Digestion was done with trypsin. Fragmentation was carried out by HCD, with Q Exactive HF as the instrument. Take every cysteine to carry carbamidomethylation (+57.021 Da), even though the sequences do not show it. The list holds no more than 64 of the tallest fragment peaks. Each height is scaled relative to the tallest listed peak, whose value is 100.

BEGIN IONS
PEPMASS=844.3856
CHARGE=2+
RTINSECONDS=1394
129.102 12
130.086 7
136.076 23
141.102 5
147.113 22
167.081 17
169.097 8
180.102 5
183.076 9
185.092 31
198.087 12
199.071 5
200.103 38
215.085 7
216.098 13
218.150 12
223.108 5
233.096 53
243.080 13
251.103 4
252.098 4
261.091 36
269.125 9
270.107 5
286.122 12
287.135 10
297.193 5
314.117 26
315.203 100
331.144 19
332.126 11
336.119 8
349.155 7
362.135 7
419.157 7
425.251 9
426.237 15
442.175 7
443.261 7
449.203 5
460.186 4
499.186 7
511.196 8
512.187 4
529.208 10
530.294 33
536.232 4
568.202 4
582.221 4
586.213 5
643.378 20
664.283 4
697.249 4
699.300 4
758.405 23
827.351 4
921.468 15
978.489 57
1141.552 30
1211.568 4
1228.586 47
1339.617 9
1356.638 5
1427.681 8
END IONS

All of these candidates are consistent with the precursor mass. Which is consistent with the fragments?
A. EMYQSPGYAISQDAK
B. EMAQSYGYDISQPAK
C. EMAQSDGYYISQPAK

B
b and y ions matched: 4 for A, 16 for B and 13 for C.

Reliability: confident, 99%
Marked peaks:
129.102  y1-18
130.086  y1-17
136.076  Imm-Y
141.102  internal PA-28
147.113  y1
169.097  internal PA
198.087  internal QS-18
200.103  internal AQ
216.098  internal QS
218.150  y2
223.108  internal SY-28
233.096  a2
243.080  b2-18
251.103  internal SY
261.091  b2
269.125  internal AQS-18
287.135  internal AQS
297.193  y3-18
314.117  b3-18
315.203  y3
331.144  internal MAQ
332.126  b3
336.119  internal GYD
425.251  y4-18
426.237  y4-17
442.175  b4-18
443.261  y4
449.203  internal GYDI
460.186  b4
499.186  internal YGYD
529.208  b5-18
530.294  y5
643.378  y6
758.405  y7
921.468  y8
978.489  y9
1141.552  y10
1211.568  y11-17
1228.586  y11
1339.617  y12-17
1356.638  y12
1427.681  y13